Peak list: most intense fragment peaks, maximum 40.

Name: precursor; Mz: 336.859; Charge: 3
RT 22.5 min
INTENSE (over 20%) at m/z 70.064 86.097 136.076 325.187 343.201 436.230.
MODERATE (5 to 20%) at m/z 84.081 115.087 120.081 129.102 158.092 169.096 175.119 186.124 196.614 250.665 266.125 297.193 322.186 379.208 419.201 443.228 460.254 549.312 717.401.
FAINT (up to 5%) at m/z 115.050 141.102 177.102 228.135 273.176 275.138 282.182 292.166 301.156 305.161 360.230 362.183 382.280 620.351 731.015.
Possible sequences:
* YKPALGGFR [98%]
Formula: C48H73N13O11 | Share of listed intensity explained: 74% | Cleavages seen: 7 of 8 | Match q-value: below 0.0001 | Protein match: Alpha/beta hydrolase fold-3 domain-containing protein (SMACR_08407, A0A8S8ZLY1) | Species: Sordaria macrospora | Order not shown by the fragments: Y1-K2
Peak labels:
70.064 imm P
84.081 imm K-NH3
86.097 imm L/I
115.050 int(GG)
120.081 imm F
136.076 imm Y
141.102 int(PA-CO)
158.092 y1-NH3
169.096 int(PA)
175.119 y1
228.135 int(LGG)
275.138 b2-NH3
282.182 int(PAL)
292.166 b2
297.193 int(KPA)
305.161 y2-NH3
322.186 y2
362.183 y3-NH3
379.208 y3
419.201 y4-NH3
436.230 y4
443.228 b4-NH3
460.254 b4
549.312 y5
620.351 y6
717.401 y7

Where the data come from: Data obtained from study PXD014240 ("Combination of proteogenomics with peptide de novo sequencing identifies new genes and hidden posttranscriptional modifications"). Derived from Sordaria macrospora. The sample: strain: R19027 (wild type); genotype: wild type; genome: PRJNA391581; material: mycelium; time: 7 days; medium: BMM liquid medium; method: trypsin digestion, pH 8. Proteolysis was carried out with trypsin.